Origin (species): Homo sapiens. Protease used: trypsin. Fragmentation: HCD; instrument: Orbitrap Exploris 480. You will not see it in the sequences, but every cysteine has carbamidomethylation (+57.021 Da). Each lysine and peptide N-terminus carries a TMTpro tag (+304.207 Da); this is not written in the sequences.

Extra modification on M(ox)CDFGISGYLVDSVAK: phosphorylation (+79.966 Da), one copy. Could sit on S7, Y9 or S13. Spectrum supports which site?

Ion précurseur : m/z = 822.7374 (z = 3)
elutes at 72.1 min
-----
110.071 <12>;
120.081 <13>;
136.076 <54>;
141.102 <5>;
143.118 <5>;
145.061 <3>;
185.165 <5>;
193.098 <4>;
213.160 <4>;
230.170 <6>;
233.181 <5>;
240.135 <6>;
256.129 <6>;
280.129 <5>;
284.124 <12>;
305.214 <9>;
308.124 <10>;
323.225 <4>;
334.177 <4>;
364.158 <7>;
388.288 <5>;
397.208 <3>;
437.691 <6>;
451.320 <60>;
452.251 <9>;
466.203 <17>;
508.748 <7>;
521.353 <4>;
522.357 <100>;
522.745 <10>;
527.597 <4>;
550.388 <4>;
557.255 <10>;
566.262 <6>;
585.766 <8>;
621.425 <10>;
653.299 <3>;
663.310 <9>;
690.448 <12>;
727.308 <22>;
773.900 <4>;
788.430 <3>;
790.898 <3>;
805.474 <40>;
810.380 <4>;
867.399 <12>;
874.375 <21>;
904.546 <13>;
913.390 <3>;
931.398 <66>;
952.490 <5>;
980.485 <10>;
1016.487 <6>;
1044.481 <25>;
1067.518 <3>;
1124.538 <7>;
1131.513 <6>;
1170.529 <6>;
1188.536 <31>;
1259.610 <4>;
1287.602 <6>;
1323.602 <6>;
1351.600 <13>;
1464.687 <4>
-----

The peptide is M(ox)CDFGISGYLVDS(ph)VAK; the site is S13. The observation of y4 at 788.430, b9 at 1351.600 and b10 at 1464.687 is consistent with S13 and inconsistent with Y9. The ions b7 at 1131.513, b8 at 1188.536 and b9 at 1351.600 fit S13 and not S7.

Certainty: 99%
Fragment assignments: 120.081 (imm. F), 136.076 (imm. Y), 145.061 (SG internal), 185.165 (LV-CO internal), 213.160 (LV internal), 305.214 (whole tag), 308.124 (SGY internal), 334.177 (GYL internal), 451.320 (y1), 452.251 (b1), 522.357 (y2), 621.425 (y3), 663.310 (b3-CH4SO), 690.448 (y4-H3PO4), 727.308 (b3), 788.430 (y4), 805.474 (y5-H3PO4), 810.380 (b4-CH4SO), 867.399 (b5-CH4SO), 874.375 (b4), 904.546 (y6-H3PO4), 913.390 (b5-H2O), 931.398 (b5), 980.485 (b6-CH4SO), 1016.487 (a6), 1044.481 (b6), 1067.518 (b7-CH4SO), 1124.538 (b8-CH4SO), 1131.513 (b7), 1170.529 (b8-H2O), 1188.536 (b8), 1287.602 (b9-CH4SO), 1323.602 (a9), 1351.600 (b9), 1464.687 (b10)